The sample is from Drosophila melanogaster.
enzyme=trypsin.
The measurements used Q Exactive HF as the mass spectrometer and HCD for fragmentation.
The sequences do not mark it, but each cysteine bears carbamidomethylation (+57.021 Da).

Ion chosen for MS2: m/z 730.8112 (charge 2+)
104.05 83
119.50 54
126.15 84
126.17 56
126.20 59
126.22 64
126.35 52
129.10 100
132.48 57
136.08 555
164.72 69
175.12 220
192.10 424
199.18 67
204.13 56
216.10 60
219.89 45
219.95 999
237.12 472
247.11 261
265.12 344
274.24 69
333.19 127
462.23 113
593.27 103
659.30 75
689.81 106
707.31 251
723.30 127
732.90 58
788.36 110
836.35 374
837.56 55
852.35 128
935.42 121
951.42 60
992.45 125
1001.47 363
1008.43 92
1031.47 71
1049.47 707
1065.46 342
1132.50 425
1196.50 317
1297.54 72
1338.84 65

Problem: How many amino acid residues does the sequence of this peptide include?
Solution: Number of residues: 13.

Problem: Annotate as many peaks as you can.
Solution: 175.12: y1 +R | 333.19: y3 +SA | 462.23: y4 +E | 593.27: y5 +M | 707.31: y6 +N | 836.35: y7 +E | 935.42: y8 +V | 992.45: y9 +G | 1049.47: y10 +G | 1196.50: y11 +M[Oxidation] | 1297.54: y12 +T | 265.12: b2 +YT | 1031.47: y10-H2O | 1132.50: y11-CH4SO | 247.11: b2-H2O | 237.12: a2 | 104.05: imm M | 136.08: imm Y

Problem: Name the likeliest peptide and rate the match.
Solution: YTM[Oxidation]GGVENMESAR
Estimated probability: 99%
Also possible: n/a